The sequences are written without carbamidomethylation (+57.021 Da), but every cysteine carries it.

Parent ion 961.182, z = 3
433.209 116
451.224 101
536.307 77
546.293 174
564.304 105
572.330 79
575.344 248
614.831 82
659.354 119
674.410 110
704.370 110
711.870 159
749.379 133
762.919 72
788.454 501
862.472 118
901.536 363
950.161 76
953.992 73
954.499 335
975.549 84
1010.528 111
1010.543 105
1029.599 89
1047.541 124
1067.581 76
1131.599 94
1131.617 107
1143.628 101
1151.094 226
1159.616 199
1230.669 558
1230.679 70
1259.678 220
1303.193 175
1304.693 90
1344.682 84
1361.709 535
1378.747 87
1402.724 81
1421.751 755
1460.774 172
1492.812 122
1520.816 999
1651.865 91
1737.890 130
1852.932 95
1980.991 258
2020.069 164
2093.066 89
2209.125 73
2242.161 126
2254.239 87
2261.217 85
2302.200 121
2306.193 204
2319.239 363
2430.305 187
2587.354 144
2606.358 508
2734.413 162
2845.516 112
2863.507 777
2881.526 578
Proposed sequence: IYSSIGQLIM(ox)KGNVMSNQINVSELVK
Assignment confidence: almost certain
Molecular formula: C125H213N33O40S2 | Explained intensity: 64% | Backbone bonds with an ion: 17 of 25 | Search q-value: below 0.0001 | Organism: Chryseobacterium nematophagum | Precursor neutral mass: 2880.524 Da
Ions assigned:
ion	m/z
b14+	1520.816
b13+	1421.751
precursor+	2881.526
y11+	1230.669
y12+	1361.709
y7+	788.454
y8+	901.536
b18+	1980.991
y5+	575.344
y21-NH3++	1151.094
y23++	1259.678
y21++	1159.616
y24++	1303.193
b5-H2O+	546.293
y13+	1460.774
y18+	2020.069
y24-H2O+	2587.354
b7+	749.379
b19++	1047.541
b8+	862.472
b4-H2O+	433.209
y18++	1010.528
y6+	674.410
b5+	564.304
b4+	451.224
y10+	1143.628
b17+	1852.932
b15+	1651.865
y9+	1029.599
y21-CH4SO+	2254.239
y20+	2261.217
y12-NH3+	1344.682
b9+	975.549
y10++	572.330
a5+	536.307
y17++	953.992

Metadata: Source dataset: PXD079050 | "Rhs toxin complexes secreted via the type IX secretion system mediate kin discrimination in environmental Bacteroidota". Derived from Chryseobacterium nematophagum. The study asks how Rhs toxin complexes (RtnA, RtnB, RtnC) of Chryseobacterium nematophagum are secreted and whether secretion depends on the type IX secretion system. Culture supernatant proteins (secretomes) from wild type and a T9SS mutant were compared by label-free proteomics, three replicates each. Sample conditions: material: culture supernatant (secreted proteins); genotype: wild type; time: overnight culture; extract: TCA precipitation. The sample was digested using trypsin. Mass spectrometer: timsTOF HT.